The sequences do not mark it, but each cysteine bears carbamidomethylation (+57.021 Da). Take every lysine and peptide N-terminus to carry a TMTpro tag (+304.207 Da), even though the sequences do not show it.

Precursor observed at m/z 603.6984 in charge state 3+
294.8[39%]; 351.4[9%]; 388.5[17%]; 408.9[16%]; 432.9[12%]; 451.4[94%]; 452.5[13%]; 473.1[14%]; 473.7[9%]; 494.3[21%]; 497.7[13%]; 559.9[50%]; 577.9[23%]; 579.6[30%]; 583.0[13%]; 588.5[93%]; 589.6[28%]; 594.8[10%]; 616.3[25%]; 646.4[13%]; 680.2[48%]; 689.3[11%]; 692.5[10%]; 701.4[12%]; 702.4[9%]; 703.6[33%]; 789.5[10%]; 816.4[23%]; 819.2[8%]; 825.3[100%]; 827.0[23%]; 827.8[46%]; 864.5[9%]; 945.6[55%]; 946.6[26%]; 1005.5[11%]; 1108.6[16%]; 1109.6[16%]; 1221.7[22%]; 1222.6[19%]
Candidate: VLEGLEYLHK
Probability: 0.99
Modifications: only the fixed ones; Molecular formula: C72[13C]14H139N15[15N]4O22; Measured neutral mass: 1808.073 Da; Specificity: one end was not made by the enzyme
Explained peaks: 451.4 [y_1], 588.5 [y_2], 294.8 [y_2++], 701.4 [y_3], 351.4 [y_3++], 864.5 [y_4], 432.9 [y_4++], 497.7 [y_5++], 646.4 [b_3], 816.4 [b_5], 408.9 [b_5++], 945.6 [b_6], 473.1 [b_6++], 1108.6 [b_7], 1221.7 [b_8], 680.2 [b_9++], 703.6 [y_9++ or b_4], 452.5 [y_1 13C], 589.6 [y_2 13C], 946.6 [b_6 13C], 1222.6 [b_8 13C]

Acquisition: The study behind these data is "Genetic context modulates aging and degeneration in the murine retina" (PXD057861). This sample is of Mus musculus origin. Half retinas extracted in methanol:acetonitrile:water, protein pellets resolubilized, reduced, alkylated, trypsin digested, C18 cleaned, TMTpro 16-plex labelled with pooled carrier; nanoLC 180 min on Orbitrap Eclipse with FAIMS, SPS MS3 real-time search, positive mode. Experimental condition: material: retina; mixed conditions: nine mouse strains at 4, 12 and 18 months, both sexes, plus pooled carrier channel. Proteolytic enzyme: trypsin. Acquisition: CID on Orbitrap Eclipse. Fragment masses are of low resolution, good to about 0.5 m/z.